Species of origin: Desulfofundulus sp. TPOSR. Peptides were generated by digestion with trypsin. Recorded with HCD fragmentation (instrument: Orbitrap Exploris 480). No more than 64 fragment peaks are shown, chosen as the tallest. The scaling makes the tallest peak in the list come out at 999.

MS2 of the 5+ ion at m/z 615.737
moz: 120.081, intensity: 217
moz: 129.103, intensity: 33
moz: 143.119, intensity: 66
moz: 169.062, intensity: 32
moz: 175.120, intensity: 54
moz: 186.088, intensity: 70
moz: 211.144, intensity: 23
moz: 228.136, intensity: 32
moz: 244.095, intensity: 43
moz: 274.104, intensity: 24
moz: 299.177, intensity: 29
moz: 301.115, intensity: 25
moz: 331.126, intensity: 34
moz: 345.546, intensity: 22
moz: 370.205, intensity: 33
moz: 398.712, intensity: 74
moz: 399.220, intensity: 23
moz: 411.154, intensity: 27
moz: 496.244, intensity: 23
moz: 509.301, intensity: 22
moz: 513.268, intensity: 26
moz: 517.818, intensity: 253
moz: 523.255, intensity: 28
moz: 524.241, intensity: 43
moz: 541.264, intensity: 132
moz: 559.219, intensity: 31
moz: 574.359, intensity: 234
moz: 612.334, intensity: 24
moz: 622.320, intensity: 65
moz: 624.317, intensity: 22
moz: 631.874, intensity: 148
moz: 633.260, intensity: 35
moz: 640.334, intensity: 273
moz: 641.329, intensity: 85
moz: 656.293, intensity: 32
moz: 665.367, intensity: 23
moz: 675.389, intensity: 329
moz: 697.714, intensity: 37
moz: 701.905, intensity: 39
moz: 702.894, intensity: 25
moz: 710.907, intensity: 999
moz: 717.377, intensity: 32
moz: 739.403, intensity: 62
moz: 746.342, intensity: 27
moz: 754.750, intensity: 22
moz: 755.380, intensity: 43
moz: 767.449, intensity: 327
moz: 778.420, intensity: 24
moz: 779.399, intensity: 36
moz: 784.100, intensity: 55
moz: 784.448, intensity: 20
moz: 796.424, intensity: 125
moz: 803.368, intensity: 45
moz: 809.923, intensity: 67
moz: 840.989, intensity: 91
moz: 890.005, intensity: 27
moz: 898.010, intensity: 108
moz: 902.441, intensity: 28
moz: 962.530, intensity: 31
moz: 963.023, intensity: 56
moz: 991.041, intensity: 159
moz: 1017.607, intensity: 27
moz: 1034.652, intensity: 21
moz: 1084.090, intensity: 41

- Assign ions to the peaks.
  y(1) +R (175.120); y(9)^2 (517.818); y(9)^3 (345.546); y(10)^2 +I (574.359); y(11)^2 +D (631.874); y(12)^2 +S (675.389); y(13)^2 +A (710.907); y(14)^2 +L (767.449); y(15)^2 +F (840.989); y(16)^2 +N (898.010); y(17)^2 +E (962.530); y(18)^2 +G (991.041); b(2) +QD (244.095); b(3) +S (331.126); b(5) +PL (541.264); b(6) +V (640.334); b(7) +V (739.403); b(8) +G (796.424); y(9)-NH3 (1017.607); y(9)-NH3^2 (509.301); y(13)-H2O^2 (701.905); b(4)-NH3 (411.154); b(5)-H2O (523.255); b(5)-NH3 (524.241); b(6)-H2O (622.320); b(8)-H2O (778.420); b(8)-NH3 (779.399); a(5) (513.268); precursor-NH3^5 (612.334); internal GQ (186.088); internal PL (211.144); internal GLG (228.136); internal ASD (274.104); internal GEN (301.115); imm F (120.081)

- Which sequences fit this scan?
  1. QDSPLVVGLGQGENFLASDIPALLAHTRR [very high]

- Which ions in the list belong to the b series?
  b2, b3, b5, b6, b7 and b8.